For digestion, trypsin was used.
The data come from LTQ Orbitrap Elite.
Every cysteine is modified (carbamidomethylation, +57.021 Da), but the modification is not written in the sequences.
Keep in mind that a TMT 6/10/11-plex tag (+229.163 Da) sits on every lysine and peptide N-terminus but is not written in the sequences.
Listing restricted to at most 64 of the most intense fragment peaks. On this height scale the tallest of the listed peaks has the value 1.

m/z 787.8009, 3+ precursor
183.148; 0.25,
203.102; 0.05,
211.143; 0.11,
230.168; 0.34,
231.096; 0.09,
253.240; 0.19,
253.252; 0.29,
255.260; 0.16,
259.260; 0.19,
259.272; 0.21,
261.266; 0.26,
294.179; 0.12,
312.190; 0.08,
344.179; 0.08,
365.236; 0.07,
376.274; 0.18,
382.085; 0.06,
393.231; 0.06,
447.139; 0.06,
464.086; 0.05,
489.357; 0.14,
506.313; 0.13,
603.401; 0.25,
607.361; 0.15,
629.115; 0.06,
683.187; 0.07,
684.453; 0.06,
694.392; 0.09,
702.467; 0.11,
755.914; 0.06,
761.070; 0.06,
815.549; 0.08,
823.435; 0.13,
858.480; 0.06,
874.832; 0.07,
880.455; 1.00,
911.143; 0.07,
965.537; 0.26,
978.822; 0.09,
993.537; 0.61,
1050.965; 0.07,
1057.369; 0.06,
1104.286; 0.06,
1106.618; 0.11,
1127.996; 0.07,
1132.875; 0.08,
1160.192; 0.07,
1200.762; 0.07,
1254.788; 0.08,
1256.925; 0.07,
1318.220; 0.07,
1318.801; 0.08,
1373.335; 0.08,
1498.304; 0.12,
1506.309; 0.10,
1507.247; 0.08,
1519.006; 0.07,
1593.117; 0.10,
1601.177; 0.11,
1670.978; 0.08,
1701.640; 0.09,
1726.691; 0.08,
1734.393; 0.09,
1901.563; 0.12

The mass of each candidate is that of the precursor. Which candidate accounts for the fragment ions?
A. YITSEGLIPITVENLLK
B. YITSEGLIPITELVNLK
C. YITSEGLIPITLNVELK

B, i.e. YITSEGLIPITELVNLK.

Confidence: 99%
Fragment ions: {"y1": 376.274, "y2": 489.357, "y3": 603.401, "y4": 702.467, "y5": 815.549, "b1": 393.231, "b2": 506.313, "b3": 607.361, "b4": 694.392, "b5": 823.435, "b6": 880.455, "b7": 993.537, "b8": 1106.618, "y4-H2O": 684.453, "a1": 365.236, "a7": 965.537, "int PIT-H2O": 294.179, "int PIT": 312.190, "int ITE": 344.179, "whole tag": 230.168}